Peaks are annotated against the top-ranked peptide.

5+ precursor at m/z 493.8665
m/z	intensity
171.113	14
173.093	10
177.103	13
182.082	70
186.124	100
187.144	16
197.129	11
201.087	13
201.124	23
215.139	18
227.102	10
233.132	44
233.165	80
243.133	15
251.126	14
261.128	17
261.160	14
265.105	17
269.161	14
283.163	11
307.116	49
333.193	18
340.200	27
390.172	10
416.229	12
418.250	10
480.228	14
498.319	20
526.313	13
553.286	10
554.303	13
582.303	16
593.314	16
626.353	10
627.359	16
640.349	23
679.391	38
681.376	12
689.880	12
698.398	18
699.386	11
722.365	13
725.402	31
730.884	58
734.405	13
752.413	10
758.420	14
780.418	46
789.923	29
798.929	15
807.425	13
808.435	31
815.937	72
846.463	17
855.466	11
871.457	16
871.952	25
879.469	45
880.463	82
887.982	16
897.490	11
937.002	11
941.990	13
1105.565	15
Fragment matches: 186.124: GK internal | 880.463: y(16)++ | 233.165: a(2) | 815.937: y(15)++ | 182.082: y(1) | 730.884: y(13)++ | 780.418: y(14)++ | 879.469: y(8) | 233.132: M[+15.9949]I-CO internal | 679.391: y(6) | 808.435: y(7) | 340.200: y(6)++ | 871.952: y(16)-NH3++ | 215.139: IE-CO internal | 333.193: FGK internal | 261.128: M[+15.9949]I internal | 593.314: b(5) | 871.457: y(16)-H2O++ | 1105.565: y(10) | 243.133: IE internal | 171.113: AV internal | 480.228: FGKM[+15.9949] internal | 261.160: b(2) | 201.087: EA internal | 722.365: y(13)-NH3++ | 807.425: y(15)-NH3++ | 937.002: y(17)++ | 227.102: PE internal | 173.093: EA-CO internal | 553.286: y(10)++ | 390.172: M[+15.9949]IE internal
Match: IFGKM[+15.9949]IEAVARQPEAEGRVGKY, probability 99%
Elemental formula: C109H177N31O32S; Precursor error: +2.6 ppm; Residues the ladder does not order: I1-F2, G3-M5, A10-Q12, P13-E14, G17-K21

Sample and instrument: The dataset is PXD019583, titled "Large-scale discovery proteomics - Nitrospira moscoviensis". The origin of the sample is Nitrospira moscoviensis. Experimental condition: strain: M-1; genome: NZ_CP011801.1; material: cells; medium: NOB mineral salts medium with nitrite; setting: membrane bioreactor, steady state; extract: membrane protein fraction (DDM solubilised). enzyme=chymotrypsin. The instrument in this experiment was Q Exactive.